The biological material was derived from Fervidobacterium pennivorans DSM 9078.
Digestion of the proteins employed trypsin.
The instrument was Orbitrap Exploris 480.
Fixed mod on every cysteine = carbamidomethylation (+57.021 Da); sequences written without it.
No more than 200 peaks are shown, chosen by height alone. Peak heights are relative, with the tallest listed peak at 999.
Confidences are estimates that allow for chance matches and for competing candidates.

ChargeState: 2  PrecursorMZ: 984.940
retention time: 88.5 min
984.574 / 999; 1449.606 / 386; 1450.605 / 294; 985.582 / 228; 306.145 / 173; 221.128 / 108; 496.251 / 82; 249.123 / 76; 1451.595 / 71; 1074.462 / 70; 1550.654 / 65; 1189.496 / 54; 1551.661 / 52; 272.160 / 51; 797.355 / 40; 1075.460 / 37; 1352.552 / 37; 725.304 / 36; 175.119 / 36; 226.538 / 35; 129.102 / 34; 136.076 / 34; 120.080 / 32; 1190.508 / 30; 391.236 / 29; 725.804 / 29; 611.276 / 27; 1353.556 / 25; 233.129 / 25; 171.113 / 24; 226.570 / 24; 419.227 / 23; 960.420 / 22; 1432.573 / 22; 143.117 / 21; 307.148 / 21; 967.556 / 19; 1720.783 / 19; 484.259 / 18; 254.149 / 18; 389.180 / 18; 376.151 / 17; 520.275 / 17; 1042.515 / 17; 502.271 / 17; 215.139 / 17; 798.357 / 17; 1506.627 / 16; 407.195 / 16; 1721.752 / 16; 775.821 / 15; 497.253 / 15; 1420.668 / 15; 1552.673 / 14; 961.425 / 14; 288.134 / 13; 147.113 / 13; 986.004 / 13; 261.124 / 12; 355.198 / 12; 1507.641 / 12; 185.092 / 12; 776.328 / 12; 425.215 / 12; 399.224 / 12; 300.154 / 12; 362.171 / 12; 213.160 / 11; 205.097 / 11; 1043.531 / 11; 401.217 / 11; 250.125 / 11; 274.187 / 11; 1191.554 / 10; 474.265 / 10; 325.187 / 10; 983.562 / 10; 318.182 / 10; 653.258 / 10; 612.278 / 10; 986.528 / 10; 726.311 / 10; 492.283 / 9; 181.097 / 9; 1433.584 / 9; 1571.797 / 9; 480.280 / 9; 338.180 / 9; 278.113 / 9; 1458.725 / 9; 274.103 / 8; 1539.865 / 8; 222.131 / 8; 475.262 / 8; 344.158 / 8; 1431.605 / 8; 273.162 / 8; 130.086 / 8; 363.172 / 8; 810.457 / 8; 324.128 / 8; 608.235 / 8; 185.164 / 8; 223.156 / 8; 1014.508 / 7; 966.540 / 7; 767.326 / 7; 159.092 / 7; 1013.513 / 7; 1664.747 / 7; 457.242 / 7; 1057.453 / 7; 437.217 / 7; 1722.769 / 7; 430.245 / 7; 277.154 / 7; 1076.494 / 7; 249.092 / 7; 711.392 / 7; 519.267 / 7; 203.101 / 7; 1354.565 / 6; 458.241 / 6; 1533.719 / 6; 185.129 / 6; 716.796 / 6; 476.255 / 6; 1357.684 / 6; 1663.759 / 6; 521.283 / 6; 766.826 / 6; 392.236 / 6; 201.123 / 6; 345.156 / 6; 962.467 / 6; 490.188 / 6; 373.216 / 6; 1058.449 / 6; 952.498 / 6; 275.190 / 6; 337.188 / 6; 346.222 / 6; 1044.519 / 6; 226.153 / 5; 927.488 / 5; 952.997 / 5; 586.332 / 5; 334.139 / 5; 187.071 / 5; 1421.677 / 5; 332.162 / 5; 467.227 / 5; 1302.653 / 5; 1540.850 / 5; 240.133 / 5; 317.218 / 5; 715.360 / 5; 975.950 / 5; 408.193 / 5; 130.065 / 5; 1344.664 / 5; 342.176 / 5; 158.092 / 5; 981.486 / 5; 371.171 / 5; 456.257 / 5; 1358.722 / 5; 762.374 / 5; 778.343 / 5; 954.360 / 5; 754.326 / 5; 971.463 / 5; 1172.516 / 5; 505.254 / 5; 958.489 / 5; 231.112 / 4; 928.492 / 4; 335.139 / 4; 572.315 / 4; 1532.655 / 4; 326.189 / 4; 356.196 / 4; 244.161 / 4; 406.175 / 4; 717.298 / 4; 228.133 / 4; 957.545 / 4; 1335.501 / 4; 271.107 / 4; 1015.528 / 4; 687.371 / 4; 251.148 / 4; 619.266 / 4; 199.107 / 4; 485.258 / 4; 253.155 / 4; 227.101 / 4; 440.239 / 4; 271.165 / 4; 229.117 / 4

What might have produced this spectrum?
  TFGLTPYDNYWDASYR (99%)

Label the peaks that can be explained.
* 120.08 = F immonium
* 136.08 = Y immonium
* 143.12 = int. GL-CO
* 158.09 = y1-NH3
* 159.09 = W immonium
* 171.11 = int. GL
* 175.12 = y1
* 181.10 = int. TP-H2O
* 187.07 = int. DA
* 199.11 = int. TP
* 205.10 = int. FG
* 215.14 = int. LT
* 221.13 = a2
* 222.13 = a2+i
* 231.11 = b2-H2O
* 233.13 = int. PY-CO
* 249.12 = b2
* 250.13 = b2+i
* 254.15 = int. GLT-H2O
* 261.12 = int. PY
* 272.16 = int. GLT
* 273.16 = int. GLT+i
* 278.11 = int. NY
* 288.13 = b3-H2O
* 306.15 = b3
* 307.15 = b3+i
* 318.18 = int. FGL
* 338.18 = y2
* 344.16 = int. TPY-H2O
* 362.17 = int. TPY
* 376.15 = int. PYD
* 391.24 = a4
* 392.24 = a4+i
* 401.22 = b4-H2O
* 408.19 = y3-NH3
* 419.23 = b4
* 425.22 = y3
* 492.28 = a5
* 496.25 = y4
* 497.25 = y4+i
* 502.27 = b5-H2O
* 520.28 = b5
* 521.28 = b5+i
* 611.28 = y5
* 612.28 = y5+i
* 653.26 = int. PYDNY
* 716.80 = y11-NH3^2
* 717.30 = y11-NH3^2+i
* 725.30 = y11^2
* 725.80 = y11^2+i
* 726.31 = y11^2+2i
* 762.37 = b7-H2O
* 766.83 = y12-H2O^2
* 767.33 = y12-NH3^2
* 775.82 = y12^2
* 776.33 = y12^2+i
* 797.36 = y6
* 798.36 = y6+i
* 960.42 = y7
* 961.43 = y7+i
* 1074.46 = y8
* 1075.46 = y8+i
* 1172.52 = b10
* 1189.50 = y9
* 1190.51 = y9+i
* 1352.55 = y10
* 1353.56 = y10+i
* 1354.57 = y10+2i
* 1431.61 = y11-H2O
* 1432.57 = y11-NH3
* 1433.58 = y11-NH3+i
* 1449.61 = y11
* 1450.61 = y11+i
* 1532.66 = y12-H2O
* 1550.65 = y12
* 1551.66 = y12+i
* 1552.67 = y12+2i
Another precursor seems to contribute: SGEYNNLFNGYNLYGLK, 2+, precursor 983.47. Ions: y1 147.11, b3 274.10, y3 317.22, y4 480.28, y8 927.49